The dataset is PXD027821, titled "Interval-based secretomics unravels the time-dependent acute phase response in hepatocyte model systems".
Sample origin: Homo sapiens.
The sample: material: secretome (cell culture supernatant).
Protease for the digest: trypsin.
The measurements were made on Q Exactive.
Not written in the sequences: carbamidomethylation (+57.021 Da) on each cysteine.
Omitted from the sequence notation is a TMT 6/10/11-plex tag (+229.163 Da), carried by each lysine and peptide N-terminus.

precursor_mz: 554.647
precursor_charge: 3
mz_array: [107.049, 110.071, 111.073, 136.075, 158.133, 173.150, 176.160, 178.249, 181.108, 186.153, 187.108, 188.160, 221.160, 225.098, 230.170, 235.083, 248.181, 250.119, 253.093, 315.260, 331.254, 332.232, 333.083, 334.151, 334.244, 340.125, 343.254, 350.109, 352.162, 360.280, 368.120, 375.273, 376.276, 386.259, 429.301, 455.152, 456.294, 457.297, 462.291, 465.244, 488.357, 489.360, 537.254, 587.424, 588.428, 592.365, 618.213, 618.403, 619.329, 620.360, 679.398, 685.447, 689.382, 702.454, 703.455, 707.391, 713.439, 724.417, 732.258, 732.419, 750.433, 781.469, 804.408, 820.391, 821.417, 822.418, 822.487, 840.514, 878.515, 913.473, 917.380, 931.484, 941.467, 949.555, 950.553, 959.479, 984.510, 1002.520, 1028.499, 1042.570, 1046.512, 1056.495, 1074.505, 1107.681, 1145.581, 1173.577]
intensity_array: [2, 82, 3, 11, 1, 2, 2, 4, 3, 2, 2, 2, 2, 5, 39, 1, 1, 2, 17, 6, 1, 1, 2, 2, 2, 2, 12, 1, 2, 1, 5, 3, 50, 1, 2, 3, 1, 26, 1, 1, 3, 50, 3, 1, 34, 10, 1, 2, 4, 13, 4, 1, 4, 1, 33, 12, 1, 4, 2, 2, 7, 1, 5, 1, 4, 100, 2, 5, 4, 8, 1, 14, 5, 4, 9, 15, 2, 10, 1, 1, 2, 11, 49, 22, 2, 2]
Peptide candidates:
1. LNYSDHDVIK (confidence 99%)
Mods: only the fixed ones
Chemical formula: C69[13C]8H122N16[15N]2O22
Calculated mass: 1660.9190 Da
Backbone bonds with an ion: 9 of 9
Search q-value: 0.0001
Source protein: AP-2 complex subunit mu (AP2M1, Q96CW1)
Protein's organism: Homo sapiens
Ion assignments: 822.418: b5, 110.071: Imm-H, 376.276: y1, 489.360: y2, 1074.505: b7, 230.170: intact tag, 588.428: y3, 703.455: y4, 457.297: b2, 253.093: int DH, 959.479: b6, 931.484: a6, 620.360: b3, 707.391: b4, 343.254: b1, 1056.495: b7-H2O, 136.075: Imm-Y, 592.365: a3, 315.260: a1, 225.098: int DH-CO, 368.120: int DHD, 840.514: y5, 941.467: b6-H2O, 804.408: b5-H2O, 689.382: b4-H2O, 679.398: a4, 455.152: int SDHD, 111.073: Imm-H M+1, 1173.577: b8, 352.162: int HDV, 1046.512: a7, 429.301: a2, 1145.581: a8, 340.125: int SDH, 685.447: y4-H2O, 1042.570: y7, 465.244: int HDVI